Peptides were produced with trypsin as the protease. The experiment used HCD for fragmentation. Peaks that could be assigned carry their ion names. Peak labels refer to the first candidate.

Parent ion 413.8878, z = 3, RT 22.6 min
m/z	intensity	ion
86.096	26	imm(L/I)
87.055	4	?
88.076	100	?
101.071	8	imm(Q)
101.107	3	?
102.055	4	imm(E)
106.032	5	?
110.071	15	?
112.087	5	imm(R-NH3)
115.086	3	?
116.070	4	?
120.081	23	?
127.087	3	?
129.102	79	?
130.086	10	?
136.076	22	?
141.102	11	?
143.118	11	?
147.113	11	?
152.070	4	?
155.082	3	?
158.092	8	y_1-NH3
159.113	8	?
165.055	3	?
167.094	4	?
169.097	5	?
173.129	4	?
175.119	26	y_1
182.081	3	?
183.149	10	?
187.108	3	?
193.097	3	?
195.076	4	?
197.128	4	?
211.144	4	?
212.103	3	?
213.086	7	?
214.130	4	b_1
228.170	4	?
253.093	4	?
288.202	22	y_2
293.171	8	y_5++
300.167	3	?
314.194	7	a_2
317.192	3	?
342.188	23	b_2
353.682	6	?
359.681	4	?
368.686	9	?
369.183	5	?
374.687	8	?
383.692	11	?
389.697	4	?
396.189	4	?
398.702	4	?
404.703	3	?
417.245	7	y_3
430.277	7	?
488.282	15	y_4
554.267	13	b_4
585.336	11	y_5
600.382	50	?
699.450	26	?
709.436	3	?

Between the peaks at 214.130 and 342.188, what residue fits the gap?
Here the gap is 128.058, a match for glutamine (Q) with its residue mass of 128.059.

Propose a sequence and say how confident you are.
(cam)-RQPDTPAELR (85%)

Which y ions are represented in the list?
y1, y2, y3, y4 and y5.

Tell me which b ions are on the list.
b1, b2 and b4.